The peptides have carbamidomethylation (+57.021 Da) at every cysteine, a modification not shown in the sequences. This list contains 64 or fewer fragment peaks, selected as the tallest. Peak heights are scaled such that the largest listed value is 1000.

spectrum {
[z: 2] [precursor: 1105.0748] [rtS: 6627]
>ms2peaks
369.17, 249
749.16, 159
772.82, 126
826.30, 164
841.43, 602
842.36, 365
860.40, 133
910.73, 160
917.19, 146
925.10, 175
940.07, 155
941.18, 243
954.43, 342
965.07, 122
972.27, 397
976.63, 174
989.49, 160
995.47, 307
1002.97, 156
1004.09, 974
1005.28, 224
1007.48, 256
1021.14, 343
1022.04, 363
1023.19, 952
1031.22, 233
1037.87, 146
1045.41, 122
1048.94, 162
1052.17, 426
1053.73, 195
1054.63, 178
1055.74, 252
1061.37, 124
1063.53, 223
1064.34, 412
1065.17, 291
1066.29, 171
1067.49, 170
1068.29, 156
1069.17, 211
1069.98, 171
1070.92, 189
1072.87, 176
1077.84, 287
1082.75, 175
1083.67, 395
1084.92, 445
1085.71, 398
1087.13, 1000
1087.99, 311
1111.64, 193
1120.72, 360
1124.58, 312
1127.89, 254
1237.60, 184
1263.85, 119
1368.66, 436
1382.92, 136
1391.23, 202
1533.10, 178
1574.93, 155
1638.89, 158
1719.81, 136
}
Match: DSPGGPWQFIGLLPLFDPPR
Confidence in the match: 90%
Runners-up: -
Monoisotopic mass: 2208.1368 Da | Backbone bonds with an ion: 6 of 19 | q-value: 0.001 | Observed mass: 2208.135 Da | Residues whose order the peaks leave open: D1-S2, P3-F9, G11-L12, P14-D17, P18-R20
Peaks accounted for:
ion	m/z
y18 2+	1004.09
y7	841.43
b13	1368.66
b9	972.27
y7 iso1	842.36
y8	954.43
y10	1124.58
y3	369.17
y11 or b12-H2O	1237.60

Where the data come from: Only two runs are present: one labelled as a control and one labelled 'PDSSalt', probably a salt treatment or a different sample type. The proteins had been digested by trypsin. Fragmentation: CID. Fragment masses are of low resolution, good to about 0.5 m/z.